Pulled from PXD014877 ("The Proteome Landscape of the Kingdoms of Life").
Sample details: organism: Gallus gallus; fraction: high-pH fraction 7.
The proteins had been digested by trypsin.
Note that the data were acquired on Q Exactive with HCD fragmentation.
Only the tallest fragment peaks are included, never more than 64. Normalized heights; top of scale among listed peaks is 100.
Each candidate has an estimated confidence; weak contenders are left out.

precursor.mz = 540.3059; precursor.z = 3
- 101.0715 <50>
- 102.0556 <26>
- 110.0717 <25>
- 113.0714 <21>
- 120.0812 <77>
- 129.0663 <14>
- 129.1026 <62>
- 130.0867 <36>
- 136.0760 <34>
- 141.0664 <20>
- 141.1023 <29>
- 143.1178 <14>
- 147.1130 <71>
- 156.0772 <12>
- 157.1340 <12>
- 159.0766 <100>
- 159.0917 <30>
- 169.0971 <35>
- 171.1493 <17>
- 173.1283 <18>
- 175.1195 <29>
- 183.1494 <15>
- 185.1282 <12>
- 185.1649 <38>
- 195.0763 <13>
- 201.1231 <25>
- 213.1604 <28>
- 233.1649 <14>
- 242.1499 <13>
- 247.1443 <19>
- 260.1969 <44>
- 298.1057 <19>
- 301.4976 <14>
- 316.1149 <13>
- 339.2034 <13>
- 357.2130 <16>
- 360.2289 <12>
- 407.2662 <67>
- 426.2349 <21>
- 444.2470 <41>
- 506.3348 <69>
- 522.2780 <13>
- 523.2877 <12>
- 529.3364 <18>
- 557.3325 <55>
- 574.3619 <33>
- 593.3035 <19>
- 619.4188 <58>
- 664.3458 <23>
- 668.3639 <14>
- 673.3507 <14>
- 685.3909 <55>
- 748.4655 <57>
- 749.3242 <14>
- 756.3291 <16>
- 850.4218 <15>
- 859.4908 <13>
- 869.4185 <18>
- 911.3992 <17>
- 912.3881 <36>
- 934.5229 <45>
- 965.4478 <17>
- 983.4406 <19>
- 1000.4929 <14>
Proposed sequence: KVESLQE[+57.0215]EIVFLK
Confidence: very likely
Modifications: carbamidomethylation on E7
Elemental formula: C74H123N17O23
Monoisotopic mass: 1617.8978 Da
Precursor error: -1.2 ppm
Cleavages seen: 10 of 12
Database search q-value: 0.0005
Precursor neutral mass: 1617.896 Da
Order not shown by the fragments: K1-E3
Explained peaks: 101.0715 -> immonium Q, 102.0556 -> immonium E, 120.0812 -> immonium F, 129.1026 -> y1-H2O, 130.0867 -> y1-NH3, 147.1130 -> y1, 173.1283 -> int. SL-CO, 185.1649 -> int. IV-CO, 201.1231 -> int. SL, 213.1604 -> int. IV, 242.1499 -> int. LQ, 247.1443 -> int. VF, 260.1969 -> y2, 298.1057 -> int. E[+57.0215]E-H2O, 316.1149 -> int. E[+57.0215]E, 339.2034 -> b3-H2O, 357.2130 -> b3, 360.2289 -> int. IVF, 407.2662 -> y3, 426.2349 -> b4-H2O, 444.2470 -> b4, 506.3348 -> y4, 523.2877 -> y8-NH3++, 529.3364 -> a5, 557.3325 -> b5, 619.4188 -> y5, 668.3639 -> b6-NH3, 685.3909 -> b6, 748.4655 -> y6, 934.5229 -> y7, 1000.4929 -> b8